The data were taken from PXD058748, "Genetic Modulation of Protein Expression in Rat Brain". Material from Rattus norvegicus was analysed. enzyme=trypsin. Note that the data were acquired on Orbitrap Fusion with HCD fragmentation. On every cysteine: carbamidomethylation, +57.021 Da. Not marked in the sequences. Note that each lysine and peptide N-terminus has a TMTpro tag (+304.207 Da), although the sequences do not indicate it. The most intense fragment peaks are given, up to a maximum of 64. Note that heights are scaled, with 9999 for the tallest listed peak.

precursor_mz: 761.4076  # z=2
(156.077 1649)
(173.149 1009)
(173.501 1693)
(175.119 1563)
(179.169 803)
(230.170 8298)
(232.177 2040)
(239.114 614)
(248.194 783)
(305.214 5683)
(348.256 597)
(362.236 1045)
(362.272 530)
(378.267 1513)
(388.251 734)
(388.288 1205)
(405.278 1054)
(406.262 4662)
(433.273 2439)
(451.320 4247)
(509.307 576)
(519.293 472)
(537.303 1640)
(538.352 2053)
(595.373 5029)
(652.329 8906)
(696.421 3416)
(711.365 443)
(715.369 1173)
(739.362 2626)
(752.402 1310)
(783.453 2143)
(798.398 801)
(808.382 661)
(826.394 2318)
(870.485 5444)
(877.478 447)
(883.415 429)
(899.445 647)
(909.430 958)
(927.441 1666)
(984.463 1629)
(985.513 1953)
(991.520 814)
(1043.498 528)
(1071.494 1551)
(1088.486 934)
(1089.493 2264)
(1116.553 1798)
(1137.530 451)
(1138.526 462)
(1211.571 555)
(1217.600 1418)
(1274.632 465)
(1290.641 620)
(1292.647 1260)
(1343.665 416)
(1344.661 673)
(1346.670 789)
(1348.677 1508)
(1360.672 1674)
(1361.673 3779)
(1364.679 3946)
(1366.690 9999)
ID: TMDSSTGSK
ID confidence: 99%
PTMs: only the fixed ones
Elemental formula: C50[13C]14H110N12[15N]4O23S
Monoisotopic mass: 1520.8002 Da
Precursor mass error: +0.3 ppm
Cleavages seen: 8 of 8
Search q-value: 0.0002
Observed mass: 1520.801 Da
Stretches of unproven order: none
Assigned peaks:
(156.077 1649) "unknown"
(173.149 1009) "unknown"
(173.501 1693) "unknown"
(175.119 1563) "unknown"
(179.169 803) "unknown"
(230.170 8298) "unknown"
(232.177 2040) "unknown"
(239.114 614) "unknown"
(248.194 783) "unknown"
(305.214 5683) "cleaved tag"
(348.256 597) "unknown"
(362.236 1045) "unknown"
(362.272 530) "unknown"
(378.267 1513) "a1"
(388.251 734) "unknown"
(388.288 1205) "unknown"
(405.278 1054) "unknown"
(406.262 4662) "b1"
(433.273 2439) "unknown"
(451.320 4247) "y1"
(509.307 576) "a2"
(519.293 472) "b2-H2O"
(537.303 1640) "b2"
(538.352 2053) "y2"
(595.373 5029) "y3"
(652.329 8906) "b3"
(696.421 3416) "y4"
(711.365 443) "a4"
(715.369 1173) "unknown"
(739.362 2626) "b4"
(752.402 1310) "prec-H2O^2+"
(783.453 2143) "y5"
(798.398 801) "a5"
(808.382 661) "b5-H2O"
(826.394 2318) "b5"
(870.485 5444) "y6"
(877.478 447) "unknown"
(883.415 429) "unknown"
(899.445 647) "a6"
(909.430 958) "b6-H2O"
(927.441 1666) "b6"
(984.463 1629) "b7"
(985.513 1953) "y7"
(991.520 814) "unknown"
(1043.498 528) "a8"
(1071.494 1551) "b8"
(1088.486 934) "unknown"
(1089.493 2264) "unknown"
(1116.553 1798) "y8"
(1137.530 451) "unknown"
(1138.526 462) "unknown"
(1211.571 555) "unknown"
(1217.600 1418) "unknown"
(1274.632 465) "unknown"
(1290.641 620) "unknown"
(1292.647 1260) "unknown"
(1343.665 416) "unknown"
(1344.661 673) "unknown"
(1346.670 789) "unknown"
(1348.677 1508) "unknown"
(1360.672 1674) "unknown"
(1361.673 3779) "unknown"
(1364.679 3946) "unknown"
(1366.690 9999) "unknown"